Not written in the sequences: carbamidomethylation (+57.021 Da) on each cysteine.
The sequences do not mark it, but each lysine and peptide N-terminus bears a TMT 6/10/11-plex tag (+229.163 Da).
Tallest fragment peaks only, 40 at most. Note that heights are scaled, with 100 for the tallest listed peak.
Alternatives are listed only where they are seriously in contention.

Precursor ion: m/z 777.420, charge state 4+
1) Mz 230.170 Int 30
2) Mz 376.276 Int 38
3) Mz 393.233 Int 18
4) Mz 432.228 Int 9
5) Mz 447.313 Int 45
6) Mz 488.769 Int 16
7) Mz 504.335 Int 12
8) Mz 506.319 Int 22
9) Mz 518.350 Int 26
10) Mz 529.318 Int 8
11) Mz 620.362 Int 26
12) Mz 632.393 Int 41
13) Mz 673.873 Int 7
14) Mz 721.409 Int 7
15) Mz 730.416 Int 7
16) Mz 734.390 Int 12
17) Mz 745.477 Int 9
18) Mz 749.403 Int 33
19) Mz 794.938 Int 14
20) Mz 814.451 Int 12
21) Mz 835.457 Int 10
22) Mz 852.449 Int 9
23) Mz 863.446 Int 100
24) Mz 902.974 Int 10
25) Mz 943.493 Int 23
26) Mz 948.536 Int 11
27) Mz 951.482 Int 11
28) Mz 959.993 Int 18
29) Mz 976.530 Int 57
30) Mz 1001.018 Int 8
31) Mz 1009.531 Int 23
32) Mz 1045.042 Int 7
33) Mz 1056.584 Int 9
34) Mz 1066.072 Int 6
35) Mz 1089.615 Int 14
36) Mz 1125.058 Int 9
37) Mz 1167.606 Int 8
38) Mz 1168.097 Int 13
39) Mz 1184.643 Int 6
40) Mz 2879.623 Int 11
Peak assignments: tag ion at 230.170 | y1+ at 376.276 | b1+ at 393.233 | y2+ at 447.313 | b2+ at 506.319 | y3+ at 518.350 | b3+ at 620.362 | y4+ at 632.393 | y10++ at 673.873 | y11-H2O++ at 721.409 | y11++ at 730.416 | y5+ at 745.477 | b4+ at 749.403 | y12++ at 794.938 | a5+ at 835.457 | y13++ at 852.449 | b5+ at 863.446 | y14++ at 902.974 | a6+ at 948.536 | y15-NH3++ at 951.482 | y15++ at 959.993 | b6+ at 976.530 | y16-NH3++ at 1001.018 | y16++ at 1009.531 | b16++ at 1045.042 | y17++ at 1066.072 | b7+ at 1089.615 | b17++ at 1125.058
Leading candidate: YINENLIVNTDELGRDCLINAAK, probability 0.99
Molecular formula: C129[13C]8H226N34[15N]2O43S
Theoretical neutral mass: 3105.6534 Da
Bonds covered: 20 of 22
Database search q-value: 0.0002
Protein: T-complex protein 1 subunit alpha (TCP1, P17987)
Residues: 131-153
Organism: Homo sapiens
Precursor neutral mass: 3105.651 Da
Stretches of unproven order: G14-D16

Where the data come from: Source species: Homo sapiens. Sample conditions: material: lung tissue; clinical group: never-smoker lung adenocarcinoma without EGFR or ALK alteration; extract: tryptic peptides, high-pH reversed-phase fraction, global proteome; fraction: 16. The proteins were cleaved with trypsin. Acquired on Q Exactive with HCD.